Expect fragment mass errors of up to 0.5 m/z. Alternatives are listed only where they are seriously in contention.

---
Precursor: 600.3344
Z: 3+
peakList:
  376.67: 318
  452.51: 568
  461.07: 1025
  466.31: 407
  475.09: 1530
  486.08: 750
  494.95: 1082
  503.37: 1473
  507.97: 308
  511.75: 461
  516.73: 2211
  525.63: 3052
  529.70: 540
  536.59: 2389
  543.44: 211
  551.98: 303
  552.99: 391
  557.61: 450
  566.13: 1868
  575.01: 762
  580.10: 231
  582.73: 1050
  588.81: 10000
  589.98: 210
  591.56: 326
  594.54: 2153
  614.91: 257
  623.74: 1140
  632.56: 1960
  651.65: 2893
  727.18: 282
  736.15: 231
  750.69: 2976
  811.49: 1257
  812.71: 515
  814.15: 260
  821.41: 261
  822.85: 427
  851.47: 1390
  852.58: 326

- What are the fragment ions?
  536.59	y2 +C(cam)K(tmt)
651.65	y3 +D
750.69	y4 +V
851.47	y5 +T
494.95	y6++ +H
551.98	y7++ +N
736.15	y11++
529.70	b3 +(tmt)-VLS
475.09	b7++
525.63	b8++ +T
632.56	b10++ +VD
582.73	b4-H2O
516.73	b8-H2O++
566.13	b9-H2O++
623.74	b10-H2O++
594.54	precursor-H2O+++
852.58	y5 iso1

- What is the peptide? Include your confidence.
  (tmt)-VLSAPNHTVDC(cam)K(tmt) [99%]